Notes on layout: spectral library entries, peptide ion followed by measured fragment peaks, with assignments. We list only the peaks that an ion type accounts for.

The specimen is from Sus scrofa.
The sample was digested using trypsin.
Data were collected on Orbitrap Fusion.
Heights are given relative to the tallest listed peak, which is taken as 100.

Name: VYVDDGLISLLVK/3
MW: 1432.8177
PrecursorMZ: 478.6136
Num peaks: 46
129.10 13 y1-H2O
130.09 10 y1-NH3
136.08 39 imm. Y
147.11 25 y1
173.13 19 internal IS-CO
183.11 2 internal IS-H2O
185.17 6 internal LV-CO
187.11 3 internal VD-CO
199.18 5 internal LI-CO
201.13 32 internal IS
213.16 5 internal LV
215.10 3 internal VD
227.18 7 internal LI
228.17 4 y2-H2O
231.06 4 internal DD
235.15 42 a2
246.18 38 y2
263.14 29 b2
286.14 11 internal DGL
288.09 20 internal DDG
296.20 21 internal LIS-H2O
314.21 62 internal LIS
330.13 4 internal VDD
336.74 2 y6^2+
359.27 26 y3
362.21 2 b3
378.17 10 internal YVD
387.16 22 internal VDDG
401.17 14 internal DDGL
413.28 13 y8-NH3^2+
427.30 10 internal LISL
472.35 18 y4
493.20 6 internal YVDD
541.38 2 y5-H2O
559.39 100 y5
592.26 4 b5
621.29 4 a6
631.28 3 b6-H2O
649.29 8 b6
654.47 3 y6-H2O
672.47 54 y6
734.38 2 a7
762.38 3 b7
842.58 4 y8
957.60 3 y9
1072.63 5 y10
Conf.: 0.99

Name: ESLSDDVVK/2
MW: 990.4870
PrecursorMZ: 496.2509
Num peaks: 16
102.05 11 a1
129.10 36 y1-H2O
130.09 19 y1-NH3
147.11 30 y1
189.09 8 a2
199.07 9 b2-H2O
217.08 7 b2
246.18 12 y2
312.16 7 b3-H2O
345.25 12 y3
399.19 6 b4-H2O
460.28 13 y4
575.30 35 y5
644.33 10 y6-H2O
662.34 100 y6
775.42 17 y7
Conf.: 0.99

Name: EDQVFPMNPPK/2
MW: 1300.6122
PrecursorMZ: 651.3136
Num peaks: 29
120.08 4 imm. F
129.10 6 y1-H2O
130.09 2 y1-NH3
147.11 4 y1
200.14 2 internal QV-CO
227.07 9 b2-H2O
228.13 2 internal QV
244.09 8 internal DQ
244.17 6 y2
245.08 2 b2
341.22 49 y3
343.15 6 internal PMN
345.14 2 a3
355.12 50 b3-H2O
373.14 26 b3
438.23 4 y4-NH3
440.19 3 internal PMNP
444.21 4 a4
454.19 16 b4-H2O
455.26 9 y4
472.20 12 b4
490.21 5 internal FPMN
586.30 5 y5
591.27 3 a5
619.27 3 b5
666.33 7 y6-NH3
683.35 100 y6
830.42 78 y7
929.49 18 y8
Conf.: 0.99